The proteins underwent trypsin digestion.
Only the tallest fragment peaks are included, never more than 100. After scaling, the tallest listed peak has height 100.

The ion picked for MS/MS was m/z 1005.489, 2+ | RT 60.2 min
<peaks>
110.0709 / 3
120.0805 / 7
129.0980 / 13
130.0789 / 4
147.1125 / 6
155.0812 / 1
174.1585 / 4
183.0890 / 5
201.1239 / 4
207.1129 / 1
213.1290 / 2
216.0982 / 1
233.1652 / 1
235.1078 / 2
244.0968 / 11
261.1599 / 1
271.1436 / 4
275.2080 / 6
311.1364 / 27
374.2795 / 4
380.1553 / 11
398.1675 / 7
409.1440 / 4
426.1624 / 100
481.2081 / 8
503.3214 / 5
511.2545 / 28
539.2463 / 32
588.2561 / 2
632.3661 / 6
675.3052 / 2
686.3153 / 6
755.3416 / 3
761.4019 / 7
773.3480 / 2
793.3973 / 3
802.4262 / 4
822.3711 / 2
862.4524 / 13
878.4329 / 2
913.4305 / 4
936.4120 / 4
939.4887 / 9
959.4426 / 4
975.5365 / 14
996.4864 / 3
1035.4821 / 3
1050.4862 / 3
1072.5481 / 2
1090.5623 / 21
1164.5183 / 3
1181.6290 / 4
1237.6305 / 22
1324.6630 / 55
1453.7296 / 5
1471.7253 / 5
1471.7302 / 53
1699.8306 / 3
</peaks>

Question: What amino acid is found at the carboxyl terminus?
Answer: Residue: lysine (K).

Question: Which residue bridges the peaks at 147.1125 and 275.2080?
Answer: A gap of 128.0955 fits lysine (K), residue mass 128.0950.

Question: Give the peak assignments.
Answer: b4 426.16, y11 1324.66, y12 1471.73, b5 539.25, a5 511.25, b3 311.14, y10 1237.63, y9 1090.56, y8 975.54, y7 862.45, F immonium 120.08, a4 398.17, y6 761.40, b6 686.32, y1 147.11, y2 275.21, y5 632.37, y12-H2O 1453.73, y4 503.32, y3 374.28, y14 1699.83, b7-H2O 755.34, precursor-H2O++ 996.49, b7 773.35, y9-H2O 1072.55, int. FS 235.11, a2 155.08, int. FS-CO 207.11, int. IF 261.16, int. IF-CO 233.17

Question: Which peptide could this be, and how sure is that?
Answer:
  [Gln->pyro-Glu]-QAQDIFSFDLTEEEVKK [almost certain, 99%]

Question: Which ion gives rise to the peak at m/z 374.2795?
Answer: The annotation at m/z 374.2795 is y3, which stands for the last 3 residues (VKK), charge 1+.

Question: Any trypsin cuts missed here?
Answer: The missed-cleavage count is 1, with no cut after K16.

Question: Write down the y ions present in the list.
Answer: y1, y2, y3, y4, y5, y6, y7, y8, y9, y10, y11, y12 and y14.